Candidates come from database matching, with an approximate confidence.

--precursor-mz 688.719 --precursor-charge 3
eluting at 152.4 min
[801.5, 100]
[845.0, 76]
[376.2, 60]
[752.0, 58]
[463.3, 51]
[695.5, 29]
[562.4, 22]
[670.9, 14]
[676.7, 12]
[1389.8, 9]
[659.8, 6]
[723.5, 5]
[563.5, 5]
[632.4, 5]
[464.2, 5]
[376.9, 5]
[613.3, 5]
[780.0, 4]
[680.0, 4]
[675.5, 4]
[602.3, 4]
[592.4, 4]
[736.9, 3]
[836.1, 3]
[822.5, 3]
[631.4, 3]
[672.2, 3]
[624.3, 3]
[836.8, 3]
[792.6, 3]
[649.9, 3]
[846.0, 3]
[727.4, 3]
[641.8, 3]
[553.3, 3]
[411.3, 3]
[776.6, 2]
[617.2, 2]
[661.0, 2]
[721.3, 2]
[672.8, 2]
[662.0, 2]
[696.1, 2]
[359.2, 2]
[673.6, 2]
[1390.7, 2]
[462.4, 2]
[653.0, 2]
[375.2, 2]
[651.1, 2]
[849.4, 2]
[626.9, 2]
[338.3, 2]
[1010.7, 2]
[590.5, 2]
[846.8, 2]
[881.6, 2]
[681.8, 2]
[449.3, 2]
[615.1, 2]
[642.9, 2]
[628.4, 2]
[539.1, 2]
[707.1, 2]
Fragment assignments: y1 (376.2), y2 (463.3), y3 (562.4), y4 (675.5), y12^2 (736.9), b5 (592.4), b6 (721.3), b7 (849.4), b12^2 (659.8), b13 (1389.8), b13^2 (695.5), b14^2 (752.0), b15^2 (801.5), b16^2 (845.0), y1-NH3 (359.2), y2 iso1 (464.2), y3 iso1 (563.5), b13 iso1 (1390.7)
Hits: {"YDSLLEQGLVEAALVSK(tmt)": 0.90}
Elemental formula: C90[13C]4H155N20[15N]O30 | Theoretical neutral mass: 2063.1353 Da | Intensity explained: 75% | Bonds covered: 8 of 16 | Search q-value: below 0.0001 | Protein match: Histone-lysine N-methyltransferase NSD2 (NSD2, O96028) | Stretches of unproven order: Y1-L5, G8-A12

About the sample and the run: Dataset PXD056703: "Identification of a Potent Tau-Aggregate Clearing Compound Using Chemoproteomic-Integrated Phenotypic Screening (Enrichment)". Source organism: Homo sapiens. Experimental condition: strain: SH-SY5Y; material: cell lysate; extract: streptavidin enrichment of probe-labelled proteins. Protein digestion was performed with trypsin. Acquired on Orbitrap Fusion Lumos with CID. Expect fragment mass errors of up to 0.5 m/z.